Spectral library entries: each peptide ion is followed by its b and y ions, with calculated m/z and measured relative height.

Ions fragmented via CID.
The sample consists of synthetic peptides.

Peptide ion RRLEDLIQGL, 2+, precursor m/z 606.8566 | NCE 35
313.210 6 b_2
317.182 25 y_3
335.685 88 b_5++
392.227 27 b_6++
426.294 15 b_3
430.266 6 y_4
448.769 31 b_7++
512.799 94 b_8++
541.309 46 b_9++
543.350 23 y_5
555.336 21 b_4
658.377 2 y_6
670.363 100 b_5
783.447 6 b_6
896.531 12 b_7

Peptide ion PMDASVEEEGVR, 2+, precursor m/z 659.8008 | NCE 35
229.101 12 b_2
331.209 12 y_3
344.127 41 b_3
415.165 24 b_4
460.251 18 y_4
488.241 18 y_9++
502.197 12 b_5
589.294 29 y_5
601.265 88 b_6
718.337 76 y_6
730.308 6 b_7
817.405 53 y_7
904.437 71 y_8
975.474 35 y_9
1090.501 100 y_10
1221.542 18 y_11

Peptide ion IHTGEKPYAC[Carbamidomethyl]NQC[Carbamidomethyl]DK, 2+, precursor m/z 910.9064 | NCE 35
352.198 8 b_3
409.219 2 b_4
422.170 6 y_3
538.262 24 b_5
550.229 2 y_4
642.279 3 y_10++
664.272 6 y_5
666.357 29 b_6
700.325 2 b_12++
735.311 4 y_12++
763.410 3 b_7
780.340 6 b_13++
785.835 56 y_13++
824.303 14 y_6
837.854 48 b_14++
854.364 19 y_14++
895.340 16 y_7
926.473 8 b_8
997.510 11 b_9
1058.403 3 y_8
1155.456 100 y_9
1157.541 29 b_10
1271.584 4 b_11
1283.551 15 y_10
1399.642 5 b_12
1412.593 3 y_11
1469.615 17 y_12
1570.662 15 y_13

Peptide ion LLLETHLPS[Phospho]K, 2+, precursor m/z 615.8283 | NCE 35
227.175 33 b_2
314.111 12 y_2
331.157 3 y_5++
340.259 17 b_3
411.164 30 y_3
459.276 4 b_8++
469.302 17 b_4
502.744 25 y_8++
524.248 26 y_4
542.776 2 b_9++
559.286 18 y_9++
570.350 13 b_5
661.307 9 y_5
707.409 33 b_6
762.355 24 y_6
820.493 100 b_7
891.397 8 y_7
917.545 7 b_8
1004.481 26 y_8
1084.544 2 b_9